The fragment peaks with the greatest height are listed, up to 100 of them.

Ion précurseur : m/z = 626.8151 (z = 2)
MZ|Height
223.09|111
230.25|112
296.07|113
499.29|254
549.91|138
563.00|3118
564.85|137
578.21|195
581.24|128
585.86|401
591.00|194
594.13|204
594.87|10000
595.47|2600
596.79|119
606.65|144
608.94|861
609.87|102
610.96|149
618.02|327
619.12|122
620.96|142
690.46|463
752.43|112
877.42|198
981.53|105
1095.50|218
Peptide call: (tmt)-AM(ox)DISAM(ox)PR (confidence 0.90)
PTMs: a TMT 6/10/11-plex tag on the N-terminus, oxidation on M2 and oxidation on M7 | Mass error: +0.2 ppm | Source protein: Centrosomal protein of 170 kDa (CEP170, Q5SW79) | Protein positions: 164-172
Ions assigned: [(563.00, "b3"), (618.02, "precursor-H2O^2+"), (690.46, "y6")]

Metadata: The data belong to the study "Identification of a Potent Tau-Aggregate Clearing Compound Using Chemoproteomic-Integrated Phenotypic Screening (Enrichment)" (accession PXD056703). This sample is of Homo sapiens origin. Chemoproteomic target identification for a tau-aggregate clearing compound: SH-SY5Y cells were treated with photoaffinity/alkyne probe compounds with or without excess competitor compound, and probe-labelled proteins were enriched and quantified by TMT multiplexing. The study aims to find the protein targets (e.g. ER thioredoxin-domain proteins) that mediate tau aggregate clearance. The sample: strain: SH-SY5Y; material: cell lysate; extract: streptavidin enrichment of probe-labelled proteins. Cleavage enzyme: trypsin. Recorded with CID fragmentation (instrument: Orbitrap Fusion Lumos). Low-resolution MS/MS; allow 0.5 m/z on fragment masses.